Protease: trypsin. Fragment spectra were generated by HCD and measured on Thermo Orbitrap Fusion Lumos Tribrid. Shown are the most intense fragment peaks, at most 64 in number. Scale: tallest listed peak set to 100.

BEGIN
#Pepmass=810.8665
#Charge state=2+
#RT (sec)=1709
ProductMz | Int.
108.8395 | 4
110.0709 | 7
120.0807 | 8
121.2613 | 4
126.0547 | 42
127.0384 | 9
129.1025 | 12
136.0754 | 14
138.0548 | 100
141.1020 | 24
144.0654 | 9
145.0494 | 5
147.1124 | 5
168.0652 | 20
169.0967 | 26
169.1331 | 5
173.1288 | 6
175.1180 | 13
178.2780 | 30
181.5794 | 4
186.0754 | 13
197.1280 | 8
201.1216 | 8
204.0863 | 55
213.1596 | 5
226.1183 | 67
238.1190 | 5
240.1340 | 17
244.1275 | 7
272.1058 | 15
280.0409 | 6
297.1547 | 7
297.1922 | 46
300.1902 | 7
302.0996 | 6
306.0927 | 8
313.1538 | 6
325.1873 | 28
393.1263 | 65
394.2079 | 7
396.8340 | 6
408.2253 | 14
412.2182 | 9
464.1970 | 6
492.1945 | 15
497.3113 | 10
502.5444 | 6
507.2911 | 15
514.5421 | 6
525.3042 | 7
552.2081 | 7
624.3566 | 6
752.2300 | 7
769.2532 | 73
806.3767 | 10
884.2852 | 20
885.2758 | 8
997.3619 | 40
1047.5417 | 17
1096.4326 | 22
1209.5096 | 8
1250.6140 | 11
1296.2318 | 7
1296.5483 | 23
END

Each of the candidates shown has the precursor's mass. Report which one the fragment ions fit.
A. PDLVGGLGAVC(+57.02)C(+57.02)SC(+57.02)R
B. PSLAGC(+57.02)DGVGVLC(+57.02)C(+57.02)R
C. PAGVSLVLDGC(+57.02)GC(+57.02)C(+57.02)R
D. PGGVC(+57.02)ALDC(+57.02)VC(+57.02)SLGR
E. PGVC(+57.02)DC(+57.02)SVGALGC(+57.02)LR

Answer: C, PAGVSLVLDGC(+57.02)GC(+57.02)C(+57.02)R. b and y ions that find a matching peak: 1 for A, 1 for B, 13 for C, 1 for D and 1 for E.

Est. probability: 99%
Peak identities:
  141.1020 a2
  169.0967 b2
  175.1180 y1
  226.1183 b3
  244.1275 internal GVS
  297.1922 a4
  300.1902 internal VSL
  325.1873 b4
  394.2079 b5-H2O
  412.2182 b5
  497.3113 a6
  507.2911 b6-H2O
  525.3042 b6
  552.2081 y4
  752.2300 y6-NH3
  769.2532 y6
  884.2852 y7
  997.3619 y8
  1096.4326 y9
  1209.5096 y10
  1296.5483 y11